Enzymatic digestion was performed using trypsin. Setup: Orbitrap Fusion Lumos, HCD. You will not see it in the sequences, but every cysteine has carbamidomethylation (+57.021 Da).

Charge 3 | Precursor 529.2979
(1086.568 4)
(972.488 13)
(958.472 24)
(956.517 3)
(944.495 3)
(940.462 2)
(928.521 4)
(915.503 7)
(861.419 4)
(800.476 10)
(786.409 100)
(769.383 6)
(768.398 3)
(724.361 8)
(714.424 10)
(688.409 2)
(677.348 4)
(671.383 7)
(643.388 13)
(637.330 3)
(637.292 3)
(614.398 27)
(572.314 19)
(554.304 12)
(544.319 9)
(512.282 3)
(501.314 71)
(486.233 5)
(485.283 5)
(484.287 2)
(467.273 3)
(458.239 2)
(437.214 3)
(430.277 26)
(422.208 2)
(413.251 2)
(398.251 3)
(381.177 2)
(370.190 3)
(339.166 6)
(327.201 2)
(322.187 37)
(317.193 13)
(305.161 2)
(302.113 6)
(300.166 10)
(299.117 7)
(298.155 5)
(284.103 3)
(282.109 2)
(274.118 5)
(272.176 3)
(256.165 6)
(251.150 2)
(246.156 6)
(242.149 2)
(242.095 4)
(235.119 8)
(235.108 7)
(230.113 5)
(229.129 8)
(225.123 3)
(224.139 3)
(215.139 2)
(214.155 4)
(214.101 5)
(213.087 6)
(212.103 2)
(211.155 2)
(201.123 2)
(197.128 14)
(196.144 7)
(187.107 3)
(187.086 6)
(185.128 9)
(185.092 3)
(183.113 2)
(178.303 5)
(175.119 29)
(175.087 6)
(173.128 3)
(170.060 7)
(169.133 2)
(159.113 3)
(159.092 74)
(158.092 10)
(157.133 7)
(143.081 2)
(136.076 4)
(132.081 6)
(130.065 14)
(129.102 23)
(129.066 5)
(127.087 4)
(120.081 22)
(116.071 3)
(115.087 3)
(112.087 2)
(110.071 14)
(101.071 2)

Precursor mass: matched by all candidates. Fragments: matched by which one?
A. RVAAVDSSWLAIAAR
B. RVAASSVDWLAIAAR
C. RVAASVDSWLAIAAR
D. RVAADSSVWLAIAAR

B

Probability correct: 99%
Marked peaks:
- 112.087: immonium R-NH3
- 115.087: internal-AA-CO
- 120.081: b2-NH3^2
- 143.081: internal-AA
- 157.133: internal-LA-CO
- 158.092: y1-NH3
- 159.092: immonium W
- 159.113: internal-SV-CO
- 175.119: y1
- 185.128: internal-LA
- 187.107: internal-SV
- 212.103: internal-AAS-H2O
- 229.129: y2-NH3
- 230.113: internal-AAS
- 242.149: internal-VAA
- 246.156: y2
- 256.165: internal-AIA
- 274.118: internal-DW-CO
- 300.166: y3-NH3
- 302.113: internal-DW
- 317.193: y3
- 327.201: internal-AIAA
- 398.251: b4
- 413.251: y4-NH3
- 430.277: y4
- 467.273: b5-H2O
- 484.287: y5-NH3
- 485.283: b5
- 486.233: internal-DWLA
- 501.314: y5
- 544.319: a6
- 554.304: b6-H2O
- 572.314: b6
- 614.398: y6
- 643.388: a7
- 671.383: b7
- 768.398: b8-H2O
- 769.383: b8-NH3
- 786.409: b8
- 800.476: y7
- 915.503: y8
- 944.495: a9
- 972.488: b9